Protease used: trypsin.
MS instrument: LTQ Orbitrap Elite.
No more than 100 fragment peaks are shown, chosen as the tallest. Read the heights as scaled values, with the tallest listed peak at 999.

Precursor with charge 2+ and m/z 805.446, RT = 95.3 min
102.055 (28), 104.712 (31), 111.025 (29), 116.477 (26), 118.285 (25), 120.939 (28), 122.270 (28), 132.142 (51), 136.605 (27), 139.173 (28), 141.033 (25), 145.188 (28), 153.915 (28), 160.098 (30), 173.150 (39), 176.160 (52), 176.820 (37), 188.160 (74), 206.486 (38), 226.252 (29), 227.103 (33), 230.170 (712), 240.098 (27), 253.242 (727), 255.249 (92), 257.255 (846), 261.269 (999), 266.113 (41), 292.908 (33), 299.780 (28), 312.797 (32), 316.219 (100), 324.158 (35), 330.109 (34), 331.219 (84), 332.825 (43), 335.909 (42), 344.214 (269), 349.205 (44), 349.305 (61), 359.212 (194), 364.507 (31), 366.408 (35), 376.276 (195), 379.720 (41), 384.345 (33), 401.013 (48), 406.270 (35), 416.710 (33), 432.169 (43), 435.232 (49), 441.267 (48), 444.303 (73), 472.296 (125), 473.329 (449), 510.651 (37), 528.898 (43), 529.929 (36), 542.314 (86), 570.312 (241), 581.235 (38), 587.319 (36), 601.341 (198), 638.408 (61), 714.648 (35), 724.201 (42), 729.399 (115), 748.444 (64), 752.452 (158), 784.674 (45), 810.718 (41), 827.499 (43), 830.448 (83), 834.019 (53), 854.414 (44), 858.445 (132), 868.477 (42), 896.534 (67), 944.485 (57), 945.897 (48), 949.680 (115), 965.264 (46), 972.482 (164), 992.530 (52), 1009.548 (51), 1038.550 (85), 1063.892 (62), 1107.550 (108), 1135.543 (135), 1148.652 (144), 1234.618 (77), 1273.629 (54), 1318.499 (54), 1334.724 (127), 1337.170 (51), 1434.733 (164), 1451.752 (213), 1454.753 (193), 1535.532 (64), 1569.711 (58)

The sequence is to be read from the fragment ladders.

Precursor at m/z 805.446 and 2+, hence neutral mass 1608.877 Da.

Series: y; read from: C-terminus; start: water plus a proton (19.018):
y1 376.276: +357.258 = K(+229.16)
y3 638.408: +262.132 = a gap that fits V + Y (order open)
y4 752.452: +114.044 = N
y6 1009.548: +257.096 = a gap that fits C(+57.02) + P, or E + Q (order open)
Final y -> MH+: 600.34 = a stretch that the mass alone does not identify

Reading from the N-terminal end, the b series starts at a proton (1.007):
b1 359.212: +358.205 = E with the terminal +229.16
b2 472.296: +113.084 = L/I
b3 601.341: +129.045 = E
b4 729.399: +128.058 = Q
b5 858.445: +129.046 = E
b6 972.482: +114.037 = N
b7 1135.543: +163.061 = Y
b8 1234.618: +99.075 = V
Last b ion to MH+ minus water: 357.26 = K(+229.16)

The sequence assigned to this spectrum is [+229.1629]-ELEQENYVK[+229.1629], and its computed mass is 1608.876 Da. The steps do not tell L from I, so the letters chosen there are not shown by the ladders.

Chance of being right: 0.99
Matched peaks: 102.055 immonium E, 230.170 cleaved tag, 331.219 a1, 359.212 b1, 376.276 y1, 444.303 a2, 472.296 b2, 601.341 b3, 638.408 y3, 729.399 b4, 752.452 y4, 830.448 a5, 858.445 b5, 944.485 a6, 972.482 b6, 992.530 y6-NH3, 1009.548 y6, 1107.550 a7, 1135.543 b7, 1234.618 b8